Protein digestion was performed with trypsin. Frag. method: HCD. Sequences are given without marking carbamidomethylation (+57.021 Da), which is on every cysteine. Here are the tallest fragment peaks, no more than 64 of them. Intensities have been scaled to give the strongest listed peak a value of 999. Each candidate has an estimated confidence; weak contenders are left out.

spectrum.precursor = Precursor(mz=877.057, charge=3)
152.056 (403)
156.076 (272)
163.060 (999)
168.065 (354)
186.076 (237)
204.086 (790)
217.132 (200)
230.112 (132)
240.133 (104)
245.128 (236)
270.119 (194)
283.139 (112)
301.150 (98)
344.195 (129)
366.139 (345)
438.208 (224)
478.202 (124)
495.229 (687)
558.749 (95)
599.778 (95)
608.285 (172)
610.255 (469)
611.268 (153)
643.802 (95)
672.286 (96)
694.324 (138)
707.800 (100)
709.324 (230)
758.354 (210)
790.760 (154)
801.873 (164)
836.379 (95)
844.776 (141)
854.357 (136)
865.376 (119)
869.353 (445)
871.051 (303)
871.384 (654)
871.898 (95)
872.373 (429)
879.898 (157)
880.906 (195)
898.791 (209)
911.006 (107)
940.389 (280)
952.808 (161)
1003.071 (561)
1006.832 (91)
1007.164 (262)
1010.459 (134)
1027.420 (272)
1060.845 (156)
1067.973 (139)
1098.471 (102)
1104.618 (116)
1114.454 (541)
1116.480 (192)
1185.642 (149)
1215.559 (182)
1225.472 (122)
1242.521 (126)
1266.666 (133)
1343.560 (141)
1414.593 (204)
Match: EDQKQNEPFVATQSSACVDGPANH - confident
PTMs: only the fixed ones
Elemental formula: C108H165N33O42S
Theoretical neutral mass: 2628.1511 Da
Measured neutral mass: 2628.149 Da
Labelled peaks:
156.076  y1
217.132  internal PF-CO
230.112  internal TQ
245.128  internal PF
270.119  y2
283.139  internal PAN
301.150  internal ATQ
344.195  internal PFV
438.208  y4
478.202  y5-NH3
495.229  y5
558.749  b9 2+
599.778  b10-NH3 2+
608.285  b10 2+
610.255  y6
643.802  b11 2+
672.286  y13 2+
694.324  b12 2+
707.800  y14 2+
709.324  y7
758.354  b13 2+
801.873  b14 2+
836.379  b15-H2O 2+
854.357  b7-H2O
869.353  y8
871.051  prec-H2O 3+
871.384  prec-NH3 3+
871.898  b16-H2O 2+
872.373  b7
880.906  b16 2+
940.389  y9
1010.459  b18 2+
1027.420  y10
1067.973  b19 2+
1098.471  b9-H2O
1114.454  y11
1116.480  b9
1215.559  b10
1225.472  y12-NH3
1242.521  y12
1343.560  y13
1414.593  y14